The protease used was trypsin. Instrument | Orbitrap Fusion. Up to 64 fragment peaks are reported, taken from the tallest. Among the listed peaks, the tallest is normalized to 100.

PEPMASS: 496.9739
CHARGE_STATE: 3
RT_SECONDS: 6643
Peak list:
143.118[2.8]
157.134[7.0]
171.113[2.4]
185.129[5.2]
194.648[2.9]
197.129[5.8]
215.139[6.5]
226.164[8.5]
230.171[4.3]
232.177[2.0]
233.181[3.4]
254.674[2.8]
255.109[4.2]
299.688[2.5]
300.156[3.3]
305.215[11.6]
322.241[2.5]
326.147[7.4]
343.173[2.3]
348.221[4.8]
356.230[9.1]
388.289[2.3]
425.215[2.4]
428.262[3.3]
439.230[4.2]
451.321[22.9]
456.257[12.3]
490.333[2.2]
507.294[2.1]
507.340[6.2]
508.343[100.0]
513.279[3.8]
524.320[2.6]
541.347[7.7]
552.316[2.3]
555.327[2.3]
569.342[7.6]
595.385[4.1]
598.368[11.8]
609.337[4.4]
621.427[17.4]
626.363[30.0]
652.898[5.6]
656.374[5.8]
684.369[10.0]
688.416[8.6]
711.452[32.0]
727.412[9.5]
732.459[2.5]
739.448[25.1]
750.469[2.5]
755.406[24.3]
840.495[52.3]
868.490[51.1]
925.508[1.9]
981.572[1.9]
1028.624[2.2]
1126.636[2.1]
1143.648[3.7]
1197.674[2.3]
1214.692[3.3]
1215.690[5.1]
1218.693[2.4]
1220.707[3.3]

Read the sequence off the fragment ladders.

Precursor m/z = 496.9739, charge = 3+, neutral mass = 1487.900 Da.

y series | from C-terminus | start H2O + H+ (19.018):
y1 451.321: +432.303 = K(+304.21)
y2 508.343: +57.022 = G
y3 621.427: +113.084 = L/I
y4 750.469: +129.042 = E
What remains between the final y ion and the whole peptide (MH+)? 738.44 = an unread stretch

b ions: N-terminus first, starting mass one proton (1.007):
b2 185.129: +184.122 = a gap that may be A + L/I (this step gives no order)
b3 300.156: +115.027 = D
b4 456.257: +156.101 = R
b5 569.342: +113.085 = L/I
b6 626.363: +57.021 = G
b7 739.448: +113.085 = L/I
b8 868.490: +129.042 = E
b9 981.572: +113.082 = L/I
Delta (MH+ - H2O - last b): 489.32 = a gap that may be G + K(+304.21) (this step gives no order)

Sequence with mass gaps: <184.122>DRLGLELGK[TMTpro]. L stands for leucine or isoleucine, which have the same mass.

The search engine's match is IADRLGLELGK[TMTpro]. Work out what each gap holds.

184.122 = IA (calculated 184.121)
The peptide's calculated mass is 1487.900 Da.

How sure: high, 99%
Marked peaks:
mz,ion
451.321,y1 +K[TMTpro]
226.164,y1^2+
508.343,y2 +G
254.674,y2^2+
621.427,y3 +L
750.469,y4 +E
595.385,y8^2+
652.898,y9^2+ +D
688.416,y10^2+ +A
185.129,b2 +IA
300.156,b3 +D
456.257,b4 +R
569.342,b5 +L
626.363,b6 +G
739.448,b7 +L
868.490,b8 +E
981.572,b9 +L
490.333,y2-H2O
732.459,y4-H2O
439.230,b4-NH3
552.316,b5-NH3
609.337,b6-NH3
157.134,a2
428.262,a4
541.347,a5
598.368,a6
711.452,a7
840.495,a8
143.118,int(LG-CO)
171.113,int(LG)
343.173,int(ADR)
305.215,tag ion